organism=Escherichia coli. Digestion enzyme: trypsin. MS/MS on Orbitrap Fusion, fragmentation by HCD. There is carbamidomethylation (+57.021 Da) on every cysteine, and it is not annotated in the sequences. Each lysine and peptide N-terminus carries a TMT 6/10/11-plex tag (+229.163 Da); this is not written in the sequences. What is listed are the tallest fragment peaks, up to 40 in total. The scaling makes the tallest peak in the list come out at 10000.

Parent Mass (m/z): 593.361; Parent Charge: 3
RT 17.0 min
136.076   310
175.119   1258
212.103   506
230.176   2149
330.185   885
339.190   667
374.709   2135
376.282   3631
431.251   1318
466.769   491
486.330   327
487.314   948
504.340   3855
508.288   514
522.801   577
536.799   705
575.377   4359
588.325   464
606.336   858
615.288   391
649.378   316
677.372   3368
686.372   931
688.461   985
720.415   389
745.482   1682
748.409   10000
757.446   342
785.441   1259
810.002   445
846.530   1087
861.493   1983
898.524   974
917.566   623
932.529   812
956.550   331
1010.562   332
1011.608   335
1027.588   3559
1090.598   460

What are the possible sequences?
TTSSAAIATGLAQK 99%

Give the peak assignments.
376.282 y1
504.340 y2
575.377 y3
688.461 y4
745.482 y5
846.530 y6
917.566 y7
606.336 b4
677.372 b5
748.409 b6
861.493 b7
932.529 b8
1090.598 b10
486.330 y2-18
487.314 y2-17
588.325 b4-18
649.378 a5
720.415 a6

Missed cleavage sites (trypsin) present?
Zero.

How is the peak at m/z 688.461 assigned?
Ion y4 is the peak at m/z 688.461: the last 4 residues (LAQK), charge 1+.

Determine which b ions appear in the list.
b4, b5, b6, b7, b8 and b10.

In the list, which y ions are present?
y1, y2, y3, y4, y5, y6 and y7.